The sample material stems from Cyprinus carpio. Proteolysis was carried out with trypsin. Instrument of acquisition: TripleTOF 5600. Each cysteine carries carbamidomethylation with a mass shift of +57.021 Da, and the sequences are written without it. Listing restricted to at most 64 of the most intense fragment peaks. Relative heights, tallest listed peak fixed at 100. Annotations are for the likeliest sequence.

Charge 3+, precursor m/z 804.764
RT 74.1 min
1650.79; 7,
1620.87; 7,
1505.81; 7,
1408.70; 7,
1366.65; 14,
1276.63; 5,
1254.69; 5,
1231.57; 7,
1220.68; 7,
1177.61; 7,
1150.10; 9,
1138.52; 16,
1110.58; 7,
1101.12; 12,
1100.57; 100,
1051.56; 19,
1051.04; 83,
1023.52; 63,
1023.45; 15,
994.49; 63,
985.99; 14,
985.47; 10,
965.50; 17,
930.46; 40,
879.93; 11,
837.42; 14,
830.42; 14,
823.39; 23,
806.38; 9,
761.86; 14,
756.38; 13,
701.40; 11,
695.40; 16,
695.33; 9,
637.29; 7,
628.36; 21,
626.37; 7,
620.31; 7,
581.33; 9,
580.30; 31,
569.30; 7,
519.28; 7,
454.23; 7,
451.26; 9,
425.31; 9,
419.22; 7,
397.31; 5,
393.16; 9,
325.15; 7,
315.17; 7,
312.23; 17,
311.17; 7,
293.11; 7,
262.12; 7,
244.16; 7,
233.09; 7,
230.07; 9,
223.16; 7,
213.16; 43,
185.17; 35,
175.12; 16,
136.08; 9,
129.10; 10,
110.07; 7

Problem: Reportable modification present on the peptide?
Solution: Modifications to report: none.

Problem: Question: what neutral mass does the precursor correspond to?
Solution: 2411.270 Da, i.e. (m/z − 1.00728) × 3.

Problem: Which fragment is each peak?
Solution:
175.12	y1 +R
451.26	y3 +YL
580.30	y4 +E
695.33	y5 +D
823.39	y6 +Q
1023.52	y8 +SI
1138.52	y9 +D
1366.65	y11 +DL
830.42	y13(2+) +HR
879.93	y14(2+) +V
930.46	y15(2+) +T
994.49	y16(2+) +Q
1051.04	y17(2+) +L
1100.57	y18(2+) +V
1150.10	y19(2+) +V
213.16	b2 +LV
312.23	b3 +V
425.31	b4 +L
581.33	b10(2+)
695.40	b12(2+) +LD
806.38	y6-17
985.47	y16-18(2+)
985.99	y16-17(2+)
1110.58	b19-18(2+)
185.17	a2
293.11	int. EY
110.07	immonium H
136.08	immonium Y

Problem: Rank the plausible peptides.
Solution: LVVLQTVHRDLDSIQDEYLR - confident, 99%

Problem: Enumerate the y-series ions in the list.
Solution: y1, y3, y4, y5, y6, y8, y9, y11, y13, y14, y15, y16, y17, y18 and y19.